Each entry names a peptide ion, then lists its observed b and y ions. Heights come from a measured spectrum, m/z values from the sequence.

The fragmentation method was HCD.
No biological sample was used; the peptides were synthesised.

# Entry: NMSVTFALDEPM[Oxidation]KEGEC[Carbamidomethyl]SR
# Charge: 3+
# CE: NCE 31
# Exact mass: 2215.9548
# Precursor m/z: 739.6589
"mz","rel. int.","Annotation"
"175.119","473","y1"
"246.091","670","b2"
"333.123","244","b3"
"422.182","126","y3"
"555.239","472","y9++"
"608.246","266","y5"
"619.761","166","y10++"
"677.274","215","y11++"
"733.816","189","y12++"
"769.335","541","y13++"
"842.869","490","y14++"
"865.383","202","y7"
"893.393","1000","y15++"
"942.927","335","y16++"
"979.455","124","b9"
"986.443","919","y17++"
"1051.963","93","y18++"
"1109.471","425","y9"
"1238.514","201","y10"
"1353.541","161","y11"
//

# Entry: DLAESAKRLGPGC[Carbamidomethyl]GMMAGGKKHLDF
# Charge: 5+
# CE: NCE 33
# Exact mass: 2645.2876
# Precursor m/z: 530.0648
"mz","rel. int.","Annotation"
"166.086","1000","y1"
"229.118","785","b2"
"281.113","439","y2"
"300.155","108","b3"
"368.527","30","y10+++"
"394.197","34","y3"
"399.219","25","b12+++"
"422.737","108","y7++"
"429.198","47","b4"
"451.248","314","y8++"
"484.558","56","y13+++"
"486.767","572","y9++"
"492.777","172","b9++"
"521.288","61","b10++"
"531.256","250","y4"
"535.916","65","y15+++"
"552.287","658","y10++"
"598.325","60","b12++"
"617.807","153","y11++"
"644.652","56","y18+++"
"646.318","400","y12++"
"663.322","47","b20+++"
"687.350","76","y19+++"
"706.851","103","b14++"
"711.029","108","y20+++"
"715.362","64","b7"
"726.333","77","y13++"
"740.040","517","y21+++"
"751.706","48","b22+++"
"754.844","59","y14++"
"783.054","75","y22+++"
"806.733","50","y23+++"
"844.468","59","y7"
"901.489","248","y8"
"972.526","162","y9"
"1103.567","48","y10"
//

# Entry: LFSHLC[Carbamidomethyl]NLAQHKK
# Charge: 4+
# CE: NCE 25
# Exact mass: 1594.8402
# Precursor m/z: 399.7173
"mz","rel. int.","Annotation"
"147.113","150","y1"
"206.637","13","y3++"
"243.129","20","b4++"
"261.160","51","b2"
"275.208","71","y2"
"306.185","41","y5++"
"362.727","34","y6++"
"379.686","46","b6++"
"412.267","141","y3"
"416.893","285","y10+++"
"419.748","23","y7++"
"436.708","34","b7++"
"445.903","623","y11+++"
"483.919","48","b12+++"
"485.251","49","b4"
"493.250","15","b8++"
"494.926","1000","y12+++"
"499.764","138","y8++"
"540.325","188","y4"
"556.306","298","y9++"
"611.362","301","y5"
"624.835","234","y10++"
"668.351","127","y11++"
"724.446","54","y6"
"838.489","30","y7"
"872.408","62","b7"
"998.520","26","y8"
"1111.604","10","y9"
//

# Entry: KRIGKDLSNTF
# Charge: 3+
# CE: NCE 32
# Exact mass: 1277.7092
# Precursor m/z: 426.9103
"mz","rel. int.","Annotation"
"166.086","1000","y1"
"267.134","157","y2"
"285.203","46","b2"
"292.206","32","b5++"
"349.719","61","b6++"
"406.261","116","b7++"
"449.777","180","b8++"
"455.309","88","b4"
"506.799","290","b9++"
"557.322","102","b10++"
"583.404","67","b5"
"698.431","172","b6"
"811.515","56","b7"
"898.547","32","b8"
//

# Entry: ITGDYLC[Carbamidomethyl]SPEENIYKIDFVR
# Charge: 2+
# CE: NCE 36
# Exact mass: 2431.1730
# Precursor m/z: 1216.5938
"mz","rel. int.","Annotation"
"175.119","306","y1"
"215.139","230","b2"
"272.160","20","b3"
"274.187","80","y2"
"387.187","350","b4"
"421.256","1000","y3"
"536.283","386","y4"
"550.251","361","b5"
"648.851","23","y10++"
"649.367","294","y5"
"663.335","57","b6"
"761.899","106","y12++"
"777.462","291","y6"
"805.415","53","y13++"
"910.398","16","b8"
"940.525","371","y7"
"1053.609","139","y8"
"1167.652","261","y9"
"1296.695","187","y10"
"1425.737","72","y11"
"1522.790","692","y12"
"1609.822","328","y13"
"1769.853","248","y14"
"1882.937","54","y15"
//

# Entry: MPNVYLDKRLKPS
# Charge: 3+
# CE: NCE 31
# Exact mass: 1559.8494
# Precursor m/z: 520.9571
"mz","rel. int.","Annotation"
"106.050","9","y1"
"203.103","303","y2"
"229.101","48","b2"
"300.695","4","y5++"
"331.198","15","y3"
"343.143","62","b3"
"364.742","1000","y6++"
"422.256","12","y7++"
"442.212","51","b4"
"444.282","6","y4"
"478.798","53","y8++"
"560.330","259","y9++"
"600.383","16","y5"
"605.275","23","b5"
"609.864","181","y10++"
"666.885","404","y11++"
"679.884","31","b11++"
"715.412","754","y12++"
"718.359","7","b6"
"728.478","55","y6"
"833.386","62","b7"
"843.505","39","y7"
"956.589","31","y8"
"1119.652","46","y9"
"1218.720","12","y10"
//

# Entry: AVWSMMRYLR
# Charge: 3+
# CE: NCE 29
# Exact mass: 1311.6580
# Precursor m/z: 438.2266
"mz","rel. int.","Annotation"
"171.113","80","b2"
"175.119","66","y1"
"435.228","26","y6++"
"451.266","15","y3"
"478.744","221","y7++"
"571.784","1000","y8++"
"621.318","43","y9++"
//

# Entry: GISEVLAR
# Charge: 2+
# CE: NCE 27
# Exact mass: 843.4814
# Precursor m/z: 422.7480
"mz","rel. int.","Annotation"
"171.113","187","b2"
"175.119","45","y1"
"229.658","7","y4++"
"246.156","56","y2"
"258.145","32","b3"
"294.179","1","y5++"
"337.695","20","y6++"
"359.240","151","y3"
"387.187","11","b4"
"394.237","2","y7++"
"458.309","306","y4"
"486.256","5","b5"
"587.351","132","y5"
"599.340","1","b6"
"674.383","1000","y6"
//

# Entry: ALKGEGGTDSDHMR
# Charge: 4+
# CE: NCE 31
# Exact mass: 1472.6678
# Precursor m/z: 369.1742
"mz","rel. int.","Annotation"
"175.119","505","y1"
"185.128","107","b2"
"222.113","402","y3++"
"279.626","110","y4++"
"287.789","25","y7+++"
"306.159","612","y2"
"307.169","84","b7++"
"323.142","544","y5++"
"370.245","54","b4"
"380.656","446","y6++"
"430.523","368","y12+++"
"431.180","356","y7++"
"443.218","1000","y3"
"459.690","177","y8++"
"468.217","37","y13+++"
"488.201","490","y9++"
"552.722","38","y10++"
"556.309","20","b6"
"558.245","364","y4"
"581.233","296","y11++"
"613.330","21","b7"
"645.277","904","y5"
"645.281","904","y12++"
"760.304","552","y6"
"861.352","142","y7"
"918.373","114","y8"
"975.395","341","y9"
"1161.459","26","y11"
//

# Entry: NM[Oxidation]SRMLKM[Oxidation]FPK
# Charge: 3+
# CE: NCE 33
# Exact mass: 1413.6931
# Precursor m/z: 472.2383
"mz","rel. int.","Annotation"
"147.113","381","y1"
"244.166","1000","y2"
"253.113","59","b4++"
"262.086","151","b2"
"375.175","27","b6++"
"391.234","235","y3"
"439.223","196","b7++"
"505.219","72","b4"
"512.740","51","b8++"
"533.799","57","y8++"
"538.269","398","y4"
"577.315","770","y9++"
"634.801","28","b10++"
"636.259","82","b5"
"650.832","345","y10++"
"666.364","193","y5"
"749.343","109","b6"
"877.438","88","b7"
"1024.474","21","b8"
//